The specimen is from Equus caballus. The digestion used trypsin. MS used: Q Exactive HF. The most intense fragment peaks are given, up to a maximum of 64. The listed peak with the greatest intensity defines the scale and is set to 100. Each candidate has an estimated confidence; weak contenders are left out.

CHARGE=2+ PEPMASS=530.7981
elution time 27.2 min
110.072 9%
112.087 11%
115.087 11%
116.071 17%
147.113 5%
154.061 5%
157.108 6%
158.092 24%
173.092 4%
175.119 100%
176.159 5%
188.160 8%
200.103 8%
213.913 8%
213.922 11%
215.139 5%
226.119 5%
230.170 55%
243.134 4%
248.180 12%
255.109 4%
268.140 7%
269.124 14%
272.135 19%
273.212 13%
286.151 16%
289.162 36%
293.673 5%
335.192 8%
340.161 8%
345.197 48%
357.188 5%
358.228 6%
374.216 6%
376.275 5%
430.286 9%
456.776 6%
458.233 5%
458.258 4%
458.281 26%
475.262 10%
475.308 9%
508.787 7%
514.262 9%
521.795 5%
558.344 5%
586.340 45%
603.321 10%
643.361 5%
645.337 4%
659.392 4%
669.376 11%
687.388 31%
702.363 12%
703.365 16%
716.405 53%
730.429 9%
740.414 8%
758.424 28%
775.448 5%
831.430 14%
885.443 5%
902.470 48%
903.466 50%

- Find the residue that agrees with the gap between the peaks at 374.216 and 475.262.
  The residue matching the gap of 101.046 is threonine (T), residue mass 101.048.

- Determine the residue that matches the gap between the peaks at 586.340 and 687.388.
  For a gap of 101.048, the match is threonine (T), with residue mass 101.048.

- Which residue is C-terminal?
  Arginine [R].

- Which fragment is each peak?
  immonium R-NH3 = 112.087; y1-H2O = 157.108; y1-NH3 = 158.092; int TA = 173.092; y1 = 175.119; int AQ = 200.103; tag ion = 230.170; y2-NH3 = 286.151; b1 = 345.197; y3-NH3 = 357.188; y3 = 374.216; a2 = 430.286; y4-NH3 = 458.233; b2 = 458.281; y4 = 475.262; p-H2O++ = 521.795; a3 = 558.344; b3 = 586.340; y5 = 603.321; a4 = 659.392; b4-H2O = 669.376; b4 = 687.388; y6 = 716.405; a5 = 730.429; b5-H2O = 740.414; b5 = 758.424

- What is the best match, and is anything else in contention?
  [+229.1629]-DLQTAQR
Confidence in the match: 0.99

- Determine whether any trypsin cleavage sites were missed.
  No missed sites.

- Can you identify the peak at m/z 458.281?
  The peak at m/z 458.281 comes from b2, that is, the first 2 residues (DL), charge 1+.

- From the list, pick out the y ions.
  y1, y3, y4, y5 and y6.